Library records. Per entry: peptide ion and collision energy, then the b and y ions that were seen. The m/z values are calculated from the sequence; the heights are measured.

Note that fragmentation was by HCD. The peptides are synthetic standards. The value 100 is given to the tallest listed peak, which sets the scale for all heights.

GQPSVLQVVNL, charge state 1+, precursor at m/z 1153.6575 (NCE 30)
186.087/21 "b2"
246.145/20 "y2"
283.140/13 "b3"
345.213/15 "y3"
370.172/16 "b4"
469.241/40 "b5"
572.340/20 "y5"
582.325/46 "b6"
685.424/17 "y6"
710.383/50 "b7"
809.452/100 "b8"
908.520/23 "b9"
968.578/27 "y9"

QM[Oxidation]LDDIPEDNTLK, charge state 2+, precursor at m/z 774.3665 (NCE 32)
147.113/7 "y1"
260.197/5 "y2"
276.101/12 "b2"
361.245/4 "y3"
389.185/2 "b3"
408.709/2 "y7++"
475.287/12 "y4"
504.212/1 "b4"
590.314/9 "y5"
619.239/3 "b5"
719.357/3 "y6"
732.323/2 "b6"
816.410/100 "y7"
929.494/15 "y8"
1044.521/10 "y9"
1159.548/12 "y10"
1272.632/11 "y11"

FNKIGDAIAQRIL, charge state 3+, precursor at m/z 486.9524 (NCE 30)
132.102/4 "y1"
245.186/1 "y2"
262.119/3 "b2"
300.695/5 "y5++"
338.177/2 "b6++"
373.695/5 "b7++"
390.214/2 "b3"
401.287/8 "y3"
503.298/3 "b4"
529.346/32 "y4"
560.319/2 "b5"
599.369/4 "y11++"
600.383/100 "y5"
607.836/2 "b11++"
656.391/4 "y12++"
675.346/3 "b6"
713.467/9 "y6"
746.383/27 "b7"
784.504/2 "y7"
859.467/3 "b8"
956.552/3 "y9"
1069.636/2 "y10"

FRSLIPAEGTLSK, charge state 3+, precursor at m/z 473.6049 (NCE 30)
147.113/5 "y1"
234.145/11 "y2"
252.650/2 "b4++"
304.177/3 "b2"
347.229/7 "y3"
357.719/5 "b6++"
391.209/8 "b3"
401.719/88 "y8++"
448.277/3 "y4"
504.293/79 "b4"
505.298/38 "y5"
617.377/100 "b5"
634.341/34 "y6"
705.378/41 "y7"
785.467/7 "b7"
802.430/53 "y8"

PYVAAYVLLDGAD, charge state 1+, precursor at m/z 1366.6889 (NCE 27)
261.123/18 "b2"
360.192/41 "b3"
431.229/30 "b4"
502.266/56 "b5"
603.298/4 "y6"
665.329/100 "b6"
764.398/78 "b7"
865.430/5 "y8"
877.482/62 "b8"
990.566/22 "b9"
1105.593/17 "b10"
1162.614/10 "b11"
1233.651/5 "b12"